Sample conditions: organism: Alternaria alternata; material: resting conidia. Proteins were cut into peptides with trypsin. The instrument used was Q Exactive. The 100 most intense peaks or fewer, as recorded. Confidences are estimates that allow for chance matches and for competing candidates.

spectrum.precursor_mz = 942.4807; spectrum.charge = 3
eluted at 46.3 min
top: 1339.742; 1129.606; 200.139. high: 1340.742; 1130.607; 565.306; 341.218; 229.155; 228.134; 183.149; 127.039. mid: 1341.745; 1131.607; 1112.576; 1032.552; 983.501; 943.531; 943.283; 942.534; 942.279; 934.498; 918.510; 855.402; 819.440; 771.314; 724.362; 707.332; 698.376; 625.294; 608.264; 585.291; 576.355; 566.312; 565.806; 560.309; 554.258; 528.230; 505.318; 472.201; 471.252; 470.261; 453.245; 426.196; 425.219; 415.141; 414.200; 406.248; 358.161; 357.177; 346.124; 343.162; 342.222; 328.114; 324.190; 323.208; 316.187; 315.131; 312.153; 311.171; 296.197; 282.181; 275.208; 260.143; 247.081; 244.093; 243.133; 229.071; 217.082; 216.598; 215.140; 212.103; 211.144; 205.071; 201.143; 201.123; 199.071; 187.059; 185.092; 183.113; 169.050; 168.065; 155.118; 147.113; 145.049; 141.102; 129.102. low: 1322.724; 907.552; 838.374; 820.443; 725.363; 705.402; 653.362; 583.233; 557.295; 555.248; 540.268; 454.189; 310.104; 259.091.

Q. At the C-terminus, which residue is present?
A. Lysine (K)

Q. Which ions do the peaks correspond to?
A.
- y1, 147.113
- y2, 275.208
- y3, 406.248
- y4, 505.318
- y5, 576.355
- y6, 705.402
- y7, 819.440
- y8, 918.510
- y9, 1032.552
- y10, 1129.606
- y10²⁺, 565.306
- y12, 1339.742
- b2, 228.134
- b3, 341.218
- b4, 470.261
- b5, 585.291
- b6, 698.376
- y1-H2O, 129.102
- y10-NH3, 1112.576
- y12-NH3, 1322.724
- b3-H2O, 323.208
- b3-NH3, 324.190
- a2, 200.139
- a5, 557.295
- internal SI-H2O, 183.113
- internal IP-CO, 183.149
- internal ES-H2O, 199.071
- internal SI, 201.123
- internal IP, 211.144
- internal PN, 212.103
- internal LE-CO, 215.140
- internal ES, 217.082
- internal LE, 243.133
- internal NE, 244.093
- internal EE, 259.091
- internal MK, 260.143
- internal PNV, 311.171
- internal NEA, 315.131
- internal ESE-H2O, 328.114
- internal VNE, 343.162
- internal ESE, 346.124
- internal LGGE, 357.177
- internal LED, 358.161
- internal VNEA, 414.200
- internal PNVNE, 554.258
- internal PNVNEA, 625.294
- a2+i, 201.143
- b3+i, 342.222
- y10²⁺+i, 565.806
- y10²⁺+2i, 566.312
- y7+i, 820.443
- y10+i, 1130.607
- y10+2i, 1131.607
- y12+i, 1340.742
- y12+2i, 1341.745

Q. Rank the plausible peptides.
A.
  NLLEDLGGESEESIPIPNVNEAVMKK	99%

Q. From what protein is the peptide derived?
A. E3 ubiquitin ligase complex SCF subunit (AA0117_g4096, A0A177DLI1, Alternaria alternata), residues 37 to 62.

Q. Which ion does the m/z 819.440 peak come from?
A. The m/z 819.440 peak is y7, meaning the last 7 residues (NEAVMKK), charge 1+.

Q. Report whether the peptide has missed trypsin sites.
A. 1 altogether: after K25.